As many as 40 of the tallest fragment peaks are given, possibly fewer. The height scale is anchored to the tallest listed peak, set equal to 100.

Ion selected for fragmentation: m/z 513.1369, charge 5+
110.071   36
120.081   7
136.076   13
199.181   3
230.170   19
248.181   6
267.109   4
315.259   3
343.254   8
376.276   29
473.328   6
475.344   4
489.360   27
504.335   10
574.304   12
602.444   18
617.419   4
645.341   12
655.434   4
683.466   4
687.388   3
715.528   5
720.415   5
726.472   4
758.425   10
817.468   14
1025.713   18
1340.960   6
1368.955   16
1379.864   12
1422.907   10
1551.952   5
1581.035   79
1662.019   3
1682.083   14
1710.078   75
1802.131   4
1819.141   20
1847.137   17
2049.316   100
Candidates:
1. (tmt)-ITK(tmt)K(tmt)PIPDEHLILK(tmt) (very high)
Mods: a TMT 6/10/11-plex tag on the N-terminus, a TMT 6/10/11-plex tag on K3, a TMT 6/10/11-plex tag on K4 and a TMT 6/10/11-plex tag on K14
Theoretical neutral mass: 2560.6492 Da
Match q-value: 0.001
Protein: Protein transport protein Sec31A (SEC31A, O94979)
Protein positions: 1107-1120
Precursor neutral mass: 2560.648 Da
Residues the ladder does not order: T2-I6, P7-D8
Peak labels:
- 110.071: imm(H)
- 230.170: intact tag
- 267.109: internal EH
- 315.259: a1
- 343.254: b1
- 376.276: y1
- 489.360: y2
- 602.444: y3
- 715.528: y4
- 1340.960: a6
- 1368.955: b6
- 1581.035: b8
- 1682.083: a9
- 1710.078: b9
- 1819.141: a10
- 1847.137: b10

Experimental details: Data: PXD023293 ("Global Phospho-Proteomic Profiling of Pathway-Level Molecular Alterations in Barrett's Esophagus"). Sample source (organism): Homo sapiens. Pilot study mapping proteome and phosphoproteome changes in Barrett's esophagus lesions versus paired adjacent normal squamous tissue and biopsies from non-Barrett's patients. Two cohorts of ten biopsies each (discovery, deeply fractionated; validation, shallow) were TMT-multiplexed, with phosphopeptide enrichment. Conditions of this sample: material: esophageal biopsy; multiplexed: Barrett's esophagus, paired adjacent normal and non-Barrett's control biopsies. Proteolytic enzyme: trypsin. The data come from Q Exactive HF-X. Processing: isotope clusters collapsed and converted to charge 1; other peaks left as measured.